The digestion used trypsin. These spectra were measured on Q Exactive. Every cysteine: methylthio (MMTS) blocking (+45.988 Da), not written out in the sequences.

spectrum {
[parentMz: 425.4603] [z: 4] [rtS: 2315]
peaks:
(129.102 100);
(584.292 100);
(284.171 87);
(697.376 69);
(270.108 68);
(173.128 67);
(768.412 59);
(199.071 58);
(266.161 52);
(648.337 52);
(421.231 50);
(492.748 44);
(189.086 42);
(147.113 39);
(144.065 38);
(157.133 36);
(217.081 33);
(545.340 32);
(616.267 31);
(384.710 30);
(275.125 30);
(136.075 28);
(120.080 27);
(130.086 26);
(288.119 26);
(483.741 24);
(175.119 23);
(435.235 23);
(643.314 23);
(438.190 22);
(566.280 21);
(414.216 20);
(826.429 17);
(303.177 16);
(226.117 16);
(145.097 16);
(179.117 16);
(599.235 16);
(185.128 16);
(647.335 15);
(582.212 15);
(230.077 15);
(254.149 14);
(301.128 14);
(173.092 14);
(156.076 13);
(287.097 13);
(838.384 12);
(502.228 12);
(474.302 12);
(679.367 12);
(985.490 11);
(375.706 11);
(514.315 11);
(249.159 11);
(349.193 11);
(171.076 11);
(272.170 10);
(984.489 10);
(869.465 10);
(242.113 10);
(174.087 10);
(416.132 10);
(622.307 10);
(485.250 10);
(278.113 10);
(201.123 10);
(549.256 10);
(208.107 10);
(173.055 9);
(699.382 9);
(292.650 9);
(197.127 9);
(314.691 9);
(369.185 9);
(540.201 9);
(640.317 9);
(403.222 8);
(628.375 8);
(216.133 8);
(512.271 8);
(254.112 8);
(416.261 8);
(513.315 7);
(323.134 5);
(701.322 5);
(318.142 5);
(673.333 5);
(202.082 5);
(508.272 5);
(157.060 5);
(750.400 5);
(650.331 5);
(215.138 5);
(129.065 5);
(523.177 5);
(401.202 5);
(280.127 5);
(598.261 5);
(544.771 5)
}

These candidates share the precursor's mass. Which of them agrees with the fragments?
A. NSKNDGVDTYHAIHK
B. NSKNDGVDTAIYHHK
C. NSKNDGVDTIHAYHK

B fits best. Compare the matched b and y ions: 12 for A, 16 for B and 11 for C.

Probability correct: 0.99
Explained peaks: {"129.10": "y1-H2O", "130.09": "y1-NH3", "136.08": "Y immonium", "147.11": "y1", "174.09": "a2", "202.08": "b2", "266.16": "y2-H2O", "270.11": "internal-DTA-H2O", "280.13": "b5 2+", "284.17": "y2", "287.10": "internal-NDG", "288.12": "internal-DTA", "292.65": "y4 2+", "349.19": "y5 2+", "384.71": "y6 2+", "401.20": "internal-DTAI", "403.22": "y3-H2O", "414.22": "internal-IYH", "421.23": "y3", "435.24": "y7 2+", "438.19": "internal-YHH", "483.74": "y8-H2O 2+", "485.25": "internal-AIYH", "492.75": "y8 2+", "566.28": "y4-H2O", "584.29": "y4", "598.26": "b6-H2O", "599.24": "b6-NH3", "616.27": "b6", "697.38": "y5", "768.41": "y6", "869.47": "y7", "984.49": "y8", "985.49": "y8 13C"}